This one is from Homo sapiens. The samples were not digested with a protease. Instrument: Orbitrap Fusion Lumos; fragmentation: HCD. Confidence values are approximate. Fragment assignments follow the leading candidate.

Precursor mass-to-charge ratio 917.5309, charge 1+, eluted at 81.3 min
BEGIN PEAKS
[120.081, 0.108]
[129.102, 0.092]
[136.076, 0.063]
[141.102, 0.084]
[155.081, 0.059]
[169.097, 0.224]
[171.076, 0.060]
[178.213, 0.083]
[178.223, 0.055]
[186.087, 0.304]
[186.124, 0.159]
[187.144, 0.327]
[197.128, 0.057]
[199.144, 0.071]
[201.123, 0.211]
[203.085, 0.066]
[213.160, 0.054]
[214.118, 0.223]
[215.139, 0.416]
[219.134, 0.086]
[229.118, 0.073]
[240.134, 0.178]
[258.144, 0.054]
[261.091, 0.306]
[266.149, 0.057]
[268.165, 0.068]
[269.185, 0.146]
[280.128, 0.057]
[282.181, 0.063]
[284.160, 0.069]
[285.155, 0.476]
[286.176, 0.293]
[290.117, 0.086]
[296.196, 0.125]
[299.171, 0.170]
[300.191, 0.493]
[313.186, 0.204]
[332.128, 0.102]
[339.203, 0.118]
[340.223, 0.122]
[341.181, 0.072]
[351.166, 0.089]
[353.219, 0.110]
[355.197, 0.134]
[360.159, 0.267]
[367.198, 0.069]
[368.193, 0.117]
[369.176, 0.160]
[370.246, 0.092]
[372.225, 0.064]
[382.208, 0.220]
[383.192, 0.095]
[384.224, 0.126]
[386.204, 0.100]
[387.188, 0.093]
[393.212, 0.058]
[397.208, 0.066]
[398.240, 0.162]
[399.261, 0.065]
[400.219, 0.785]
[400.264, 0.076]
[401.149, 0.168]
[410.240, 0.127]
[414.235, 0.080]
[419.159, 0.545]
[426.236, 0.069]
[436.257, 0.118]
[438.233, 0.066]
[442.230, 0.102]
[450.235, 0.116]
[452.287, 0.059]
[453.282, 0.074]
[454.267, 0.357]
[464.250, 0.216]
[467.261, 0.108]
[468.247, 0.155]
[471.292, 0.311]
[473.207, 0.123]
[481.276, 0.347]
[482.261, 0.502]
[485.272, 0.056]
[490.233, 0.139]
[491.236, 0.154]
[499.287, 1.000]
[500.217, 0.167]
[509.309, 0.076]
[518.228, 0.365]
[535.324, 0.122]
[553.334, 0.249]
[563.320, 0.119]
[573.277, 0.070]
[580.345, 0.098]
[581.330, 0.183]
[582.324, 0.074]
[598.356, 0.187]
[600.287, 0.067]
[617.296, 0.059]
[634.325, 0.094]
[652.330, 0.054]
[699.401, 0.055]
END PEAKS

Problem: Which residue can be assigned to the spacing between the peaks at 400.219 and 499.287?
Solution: Gap 99.068: valine (V), residue mass 99.068.

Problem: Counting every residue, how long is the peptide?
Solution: Length: 9 residues.

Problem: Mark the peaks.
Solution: 499.287: b5 | 400.219: b4 | 482.261: b5-NH3 | 300.191: int. VVT | 285.155: int. ANV | 215.139: b2 | 481.276: b5-H2O | 187.144: a2 | 471.292: a5 | 286.176: b3 | 382.208: b4-H2O | 201.123: y2-H2O | 313.186: int. NVV | 598.356: b6 | 581.330: b6-NH3 | 299.171: int. LAN | 398.240: int. LANV | 384.224: int. ANVV | 580.345: b6-H2O | 383.192: b4-NH3 | 219.134: y2 | 414.235: int. NVVT | 372.225: a4 | 282.181: int. VVT-H2O | 699.401: b7

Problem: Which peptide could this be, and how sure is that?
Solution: TLANVVTSL
Chance of being right: 99%

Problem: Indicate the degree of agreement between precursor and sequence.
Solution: Calculated m/z: 917.5302; error: +0.7 ppm.